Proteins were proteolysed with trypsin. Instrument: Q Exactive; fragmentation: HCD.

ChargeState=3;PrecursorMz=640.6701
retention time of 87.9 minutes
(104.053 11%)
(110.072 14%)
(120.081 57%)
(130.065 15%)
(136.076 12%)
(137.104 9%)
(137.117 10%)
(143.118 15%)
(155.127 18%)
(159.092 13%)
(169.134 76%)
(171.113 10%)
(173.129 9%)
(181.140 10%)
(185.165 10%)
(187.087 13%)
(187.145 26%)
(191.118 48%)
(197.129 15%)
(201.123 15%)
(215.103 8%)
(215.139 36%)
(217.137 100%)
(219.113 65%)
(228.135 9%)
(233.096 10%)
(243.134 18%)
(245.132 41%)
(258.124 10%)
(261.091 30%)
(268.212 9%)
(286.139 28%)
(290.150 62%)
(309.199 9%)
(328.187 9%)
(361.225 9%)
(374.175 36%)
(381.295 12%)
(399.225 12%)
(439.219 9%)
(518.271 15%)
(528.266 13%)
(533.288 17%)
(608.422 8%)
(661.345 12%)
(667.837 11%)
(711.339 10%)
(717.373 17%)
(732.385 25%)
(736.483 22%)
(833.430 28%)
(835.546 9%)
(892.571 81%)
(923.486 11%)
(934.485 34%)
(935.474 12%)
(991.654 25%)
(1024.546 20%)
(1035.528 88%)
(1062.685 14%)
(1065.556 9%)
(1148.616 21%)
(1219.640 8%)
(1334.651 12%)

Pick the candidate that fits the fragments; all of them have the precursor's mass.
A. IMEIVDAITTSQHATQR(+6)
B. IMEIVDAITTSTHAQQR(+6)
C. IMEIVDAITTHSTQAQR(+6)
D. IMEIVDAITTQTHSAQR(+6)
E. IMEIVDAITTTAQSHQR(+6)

E, i.e. IMEIVDAITTTAQSHQR(+6).

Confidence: secure, 99%
Annotated peaks: M immonium at 104.053, H immonium at 110.072, y1 at 181.140, a2 at 217.137, b2 at 245.132, int VDA at 286.139, y2 at 309.199, int IVD at 328.187, b3 at 374.175, int IVDA at 399.225, y9²⁺ at 518.271, y4 at 533.288, y5 at 661.345, y12²⁺ at 667.837, y13²⁺ at 717.373, y6 at 732.385, y7 at 833.430, y8 at 934.485, y9 at 1035.528, y10 at 1148.616, y11 at 1219.640, y12 at 1334.651